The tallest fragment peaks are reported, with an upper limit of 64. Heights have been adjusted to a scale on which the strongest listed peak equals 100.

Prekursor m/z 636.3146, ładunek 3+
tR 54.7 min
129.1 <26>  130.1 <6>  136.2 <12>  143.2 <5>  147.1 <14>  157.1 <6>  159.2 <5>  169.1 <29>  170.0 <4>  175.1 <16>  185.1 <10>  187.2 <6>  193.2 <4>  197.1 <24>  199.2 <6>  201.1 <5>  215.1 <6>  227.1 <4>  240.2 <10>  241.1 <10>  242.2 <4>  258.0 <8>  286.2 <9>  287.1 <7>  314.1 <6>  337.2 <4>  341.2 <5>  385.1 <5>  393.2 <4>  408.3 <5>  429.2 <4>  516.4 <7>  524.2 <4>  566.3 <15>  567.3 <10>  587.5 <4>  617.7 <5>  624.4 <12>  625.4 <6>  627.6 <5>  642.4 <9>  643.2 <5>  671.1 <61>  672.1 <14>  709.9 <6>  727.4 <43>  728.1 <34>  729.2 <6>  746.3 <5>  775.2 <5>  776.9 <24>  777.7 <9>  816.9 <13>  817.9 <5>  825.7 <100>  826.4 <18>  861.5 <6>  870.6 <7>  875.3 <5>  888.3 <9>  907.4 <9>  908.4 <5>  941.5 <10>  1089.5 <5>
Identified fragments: 136.2 = immonium Y | 157.1 = y1-H2O+ | 175.1 = y1+ | 240.2 = b2-H2O+ | 258.0 = b2+ | 286.2 = y2-H2O+ | 337.2 = b3-H2O+ | 566.3 = y4+ | 624.4 = b6+ | 625.4 = b6+ M+1 | 642.4 = y10++ | 671.1 = y11++ | 727.4 = y12++ | 776.9 = y13++ | 816.9 = y14-NH3++ or y14-H2O++ | 825.7 = y14++ | 907.4 = y7+ | 908.4 = y7+ M+1
Shortlist:
* EQPVLGGYRPEDYVER	0.99
Molecular formula: C84H127N23O28 | Precursor mass error: -0.1 ppm | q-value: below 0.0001 | Protein match: Protease 2 (MSMEG_5839, A0R4H9) | Precursor neutral mass: 1905.922 Da

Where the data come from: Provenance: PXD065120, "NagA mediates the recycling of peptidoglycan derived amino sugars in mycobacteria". The biological source of the sample is Mycolicibacterium smegmatis. Conditions of this sample: material: whole cells; medium: Middlebrook 7H9; time: mid-exponential phase (OD600 0.8); genotype: wild type. Cleavage enzyme: trypsin. Measured on Orbitrap Fusion. Fragment m/z values are accurate only to about 0.5.